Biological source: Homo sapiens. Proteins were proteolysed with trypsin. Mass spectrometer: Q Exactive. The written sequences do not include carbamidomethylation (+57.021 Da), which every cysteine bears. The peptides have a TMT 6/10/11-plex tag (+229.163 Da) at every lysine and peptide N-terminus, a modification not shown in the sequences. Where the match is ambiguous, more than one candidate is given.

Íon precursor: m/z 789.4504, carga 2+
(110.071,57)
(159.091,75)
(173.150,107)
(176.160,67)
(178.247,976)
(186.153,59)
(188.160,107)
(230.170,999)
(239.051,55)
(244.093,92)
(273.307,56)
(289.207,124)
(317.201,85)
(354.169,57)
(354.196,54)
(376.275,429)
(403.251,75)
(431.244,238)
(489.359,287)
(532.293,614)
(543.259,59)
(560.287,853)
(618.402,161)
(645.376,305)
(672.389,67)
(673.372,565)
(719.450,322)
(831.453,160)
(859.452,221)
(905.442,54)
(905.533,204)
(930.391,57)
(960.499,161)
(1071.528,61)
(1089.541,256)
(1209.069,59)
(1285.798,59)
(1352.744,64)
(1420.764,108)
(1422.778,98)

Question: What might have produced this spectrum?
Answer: SNELWTEIK
ID confidence: 99%

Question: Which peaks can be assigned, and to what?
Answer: {"230.170": "intact tag", "560.287": "b3+", "532.293": "a3+", "673.372": "b4+", "376.275": "y1+", "719.450": "y4+", "645.376": "a4+", "489.359": "y2+", "1089.541": "b7+", "431.244": "b2+", "859.452": "b5+", "905.533": "y5+", "960.499": "b6+", "618.402": "y3+", "831.453": "a5+", "289.207": "a1+", "244.093": "int(NE)", "317.201": "b1+", "159.091": "imm W", "403.251": "a2+", "1071.528": "b7-H2O+", "543.259": "b3-NH3+"}